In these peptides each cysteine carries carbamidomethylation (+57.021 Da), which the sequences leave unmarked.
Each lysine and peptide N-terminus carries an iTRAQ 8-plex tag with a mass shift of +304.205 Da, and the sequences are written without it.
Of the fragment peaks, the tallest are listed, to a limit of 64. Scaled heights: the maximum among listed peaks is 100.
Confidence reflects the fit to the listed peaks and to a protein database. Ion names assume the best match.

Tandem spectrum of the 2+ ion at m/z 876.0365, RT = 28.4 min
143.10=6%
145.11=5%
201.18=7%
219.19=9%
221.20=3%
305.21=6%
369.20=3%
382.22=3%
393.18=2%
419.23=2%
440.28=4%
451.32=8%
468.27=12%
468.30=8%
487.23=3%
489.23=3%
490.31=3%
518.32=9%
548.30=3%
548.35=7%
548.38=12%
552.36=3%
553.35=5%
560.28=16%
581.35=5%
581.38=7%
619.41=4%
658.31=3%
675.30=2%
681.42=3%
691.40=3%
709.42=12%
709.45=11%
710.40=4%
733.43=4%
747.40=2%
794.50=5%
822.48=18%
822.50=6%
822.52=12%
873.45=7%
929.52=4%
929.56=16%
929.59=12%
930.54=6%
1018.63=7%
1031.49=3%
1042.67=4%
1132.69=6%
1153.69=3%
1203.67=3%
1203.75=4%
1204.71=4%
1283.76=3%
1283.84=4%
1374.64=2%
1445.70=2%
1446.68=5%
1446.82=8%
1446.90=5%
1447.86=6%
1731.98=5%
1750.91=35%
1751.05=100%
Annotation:
a1 440.28
y1 451.32
b1 468.27
y2 548.38
b2 581.35
y3 619.41
a3 681.42
b3-H2O 691.40
b3 709.42
b4 822.50
y6 929.56
b6 1018.63
y7 1042.67
b7 1132.69
y8-NH3 1153.69
ID: YLQIPVNAPK
Match probability: 80%
Not ruled out: YLQLPVNAPK, probability 20%
Precursor neutral mass: 1750.058 Da

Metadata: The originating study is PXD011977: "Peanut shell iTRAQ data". The origin of the sample is Arachis hypogaea. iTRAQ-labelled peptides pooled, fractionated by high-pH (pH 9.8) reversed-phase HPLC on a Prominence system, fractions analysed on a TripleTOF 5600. Peptides were generated by digestion with trypsin. Spectra from TripleTOF 5600.